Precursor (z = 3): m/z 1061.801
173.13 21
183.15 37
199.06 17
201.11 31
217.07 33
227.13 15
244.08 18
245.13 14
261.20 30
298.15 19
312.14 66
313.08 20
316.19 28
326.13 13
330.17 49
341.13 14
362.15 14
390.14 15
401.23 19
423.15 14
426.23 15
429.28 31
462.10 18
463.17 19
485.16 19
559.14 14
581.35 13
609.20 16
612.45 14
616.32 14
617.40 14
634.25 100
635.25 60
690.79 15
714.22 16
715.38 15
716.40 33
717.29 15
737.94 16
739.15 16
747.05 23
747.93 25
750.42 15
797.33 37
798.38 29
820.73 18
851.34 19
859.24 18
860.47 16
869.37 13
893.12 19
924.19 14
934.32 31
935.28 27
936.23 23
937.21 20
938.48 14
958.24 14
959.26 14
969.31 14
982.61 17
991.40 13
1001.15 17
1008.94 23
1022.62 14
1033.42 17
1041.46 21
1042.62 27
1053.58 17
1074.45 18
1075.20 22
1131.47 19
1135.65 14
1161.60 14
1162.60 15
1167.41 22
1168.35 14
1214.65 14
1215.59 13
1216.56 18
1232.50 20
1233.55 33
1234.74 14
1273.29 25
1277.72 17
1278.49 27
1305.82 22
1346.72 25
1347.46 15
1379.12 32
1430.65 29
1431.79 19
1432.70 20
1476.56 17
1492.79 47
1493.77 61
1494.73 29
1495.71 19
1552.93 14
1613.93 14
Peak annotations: 261.20 -> y(2) +NK, 390.14 -> y(3) +E, 634.25 -> y(5) +PF, 797.33 -> y(6) +Y, 934.32 -> y(7) +H, 1033.42 -> y(8) +V, 1161.60 -> y(9) +Q, 581.35 -> y(9)^2, 1232.50 -> y(10) +A, 1492.79 -> y(12) +PY, 747.05 -> y(12)^2, 820.73 -> y(13)^2 +M(+15.99), 1074.45 -> y(18)^2, 716.40 -> y(18)^3, 201.11 -> b(2) +IS, 330.17 -> b(3) +E, 429.28 -> b(4) +V, 851.34 -> b(7) +FDC(+57.02), 244.08 -> y(2)-17, 616.32 -> y(5)-18, 183.15 -> b(2)-18, 312.14 -> b(3)-18, 173.13 -> a(2), 401.23 -> a(4)
First choice: ISEVFDC(+57.02)WFESGSM(+15.99)PYAQVHYPFENK
Assignment confidence: 99%
Alternatives: none
Modified residues: carbamidomethylation on C7 and oxidation on M14
Formula: C146H199N33O44S2
Cleavages seen: 15 of 25
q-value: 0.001
Source protein: Isoleucine--tRNA ligase, cytoplasmic (IARS1, P41252)
Position in protein: 520-545
Neutral mass: 3182.381 Da
Stretches of unproven order: I1-S2, F5-C7, F9-S13, P15-Y16, P22-F23, N25-K26

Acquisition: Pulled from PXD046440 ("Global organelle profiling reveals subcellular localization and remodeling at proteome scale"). Species listed for the study: Homo sapiens and Human coronavirus OC43. The sample: strain: HEK293; material: cells. Proteins were subjected to digestion with trypsin. Instrument used: Orbitrap Fusion Lumos. Fragmentation used: HCD. Fragment tolerance: 0.5 m/z.